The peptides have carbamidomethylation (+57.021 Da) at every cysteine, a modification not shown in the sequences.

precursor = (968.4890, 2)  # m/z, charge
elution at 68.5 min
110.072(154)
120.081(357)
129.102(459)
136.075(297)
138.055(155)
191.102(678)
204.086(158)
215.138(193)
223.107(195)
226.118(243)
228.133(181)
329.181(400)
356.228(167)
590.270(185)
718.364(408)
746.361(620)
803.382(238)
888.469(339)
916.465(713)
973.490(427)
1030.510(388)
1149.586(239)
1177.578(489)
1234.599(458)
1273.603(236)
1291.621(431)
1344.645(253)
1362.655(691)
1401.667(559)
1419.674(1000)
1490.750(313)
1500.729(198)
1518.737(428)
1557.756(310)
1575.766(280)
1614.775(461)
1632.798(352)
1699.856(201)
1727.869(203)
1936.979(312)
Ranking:
  RGSMGTGVGLGGFGGAGVGGITA (high)
Modifications: none
Formula: C81H134N26O27S
Calculated mass: 1934.9632 Da
Error: +0.1 ppm
Intensity explained: 84%
Backbone bonds with an ion: 15 of 22
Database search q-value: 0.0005
From protein: Keratin, type II cytoskeletal 8 (Krt8, P11679)
Observed mass: 1934.963 Da
Order not fixed by the main ion series: R1-T6, G7-V8, T22-A23
Fragment annotation:
| m/z | ion |
|---|---|
| 1419.67 | b17 |
| 916.47 | b10 |
| 1362.66 | b16 |
| 191.10 | y2 |
| 746.36 | b8 |
| 1401.67 | b17-H2O |
| 1177.58 | b13 |
| 1614.78 | b20-H2O |
| 1234.60 | b14 |
| 1291.62 | b15 |
| 1518.74 | b18 |
| 973.49 | b11 |
| 718.36 | a8 |
| 329.18 | int(GGIT) |
| 1030.51 | b12 |
| 120.08 | F immonium |
| 1632.80 | b20 |
| 888.47 | a10 |
| 1490.75 | a18 |
| 1557.76 | b19-H2O |
| 1575.77 | b19 |
| 1344.65 | b16-H2O |
| 1149.59 | a13 |
| 803.38 | b9 |
| 1273.60 | b15-H2O |
| 1727.87 | b21-H2O |
| 1500.73 | b18-H2O |
| 215.14 | int(IT) |
| 590.27 | b6 |
| 228.13 | int(GLG) |

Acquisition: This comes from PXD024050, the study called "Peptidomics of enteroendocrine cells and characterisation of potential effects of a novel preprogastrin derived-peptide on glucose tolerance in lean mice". Sample: Mus musculus. The spectra come from peptides that were not subjected to protease digestion. Instrument | Q Exactive.